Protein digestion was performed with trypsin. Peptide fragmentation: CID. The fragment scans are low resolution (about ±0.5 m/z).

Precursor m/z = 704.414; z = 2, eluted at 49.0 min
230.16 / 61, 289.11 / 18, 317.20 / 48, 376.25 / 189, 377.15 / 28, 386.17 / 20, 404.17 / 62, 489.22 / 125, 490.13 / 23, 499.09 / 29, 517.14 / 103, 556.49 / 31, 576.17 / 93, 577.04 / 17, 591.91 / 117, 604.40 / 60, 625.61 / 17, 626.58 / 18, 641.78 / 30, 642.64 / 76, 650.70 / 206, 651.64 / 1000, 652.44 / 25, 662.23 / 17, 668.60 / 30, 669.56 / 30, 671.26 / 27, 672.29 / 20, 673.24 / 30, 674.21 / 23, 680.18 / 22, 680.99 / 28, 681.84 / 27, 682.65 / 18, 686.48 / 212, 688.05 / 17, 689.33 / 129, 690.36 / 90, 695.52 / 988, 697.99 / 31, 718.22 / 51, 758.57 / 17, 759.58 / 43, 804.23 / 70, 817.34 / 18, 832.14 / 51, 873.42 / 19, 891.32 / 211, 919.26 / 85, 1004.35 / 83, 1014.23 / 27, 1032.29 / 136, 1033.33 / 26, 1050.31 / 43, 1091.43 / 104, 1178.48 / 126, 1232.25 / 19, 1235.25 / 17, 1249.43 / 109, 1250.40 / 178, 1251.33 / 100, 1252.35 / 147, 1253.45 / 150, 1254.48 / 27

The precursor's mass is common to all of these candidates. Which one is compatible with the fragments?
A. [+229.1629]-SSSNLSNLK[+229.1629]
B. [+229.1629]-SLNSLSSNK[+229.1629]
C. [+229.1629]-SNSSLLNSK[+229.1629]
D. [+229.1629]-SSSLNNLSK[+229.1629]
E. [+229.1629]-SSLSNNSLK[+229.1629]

Answer: E, [+229.1629]-SSLSNNSLK[+229.1629]. Counting the matched b and y ions gives 10 for A, 6 for B, 8 for C, 12 for D and 16 for E.

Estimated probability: 99%
Ion assignments:
317.20,b1
376.25,y1 or a2
404.17,b2
489.22,y2 or a3
499.09,b3-H2O
517.14,b3
576.17,y3
577.04,y3 iso1
604.40,b4
673.24,y4-NH3
695.52,prec-H2O(2+)
718.22,b5
832.14,b6
891.32,y6
919.26,b7
1004.35,y7
1014.23,b8-H2O
1032.29,b8
1033.33,b8 iso1
1091.43,y8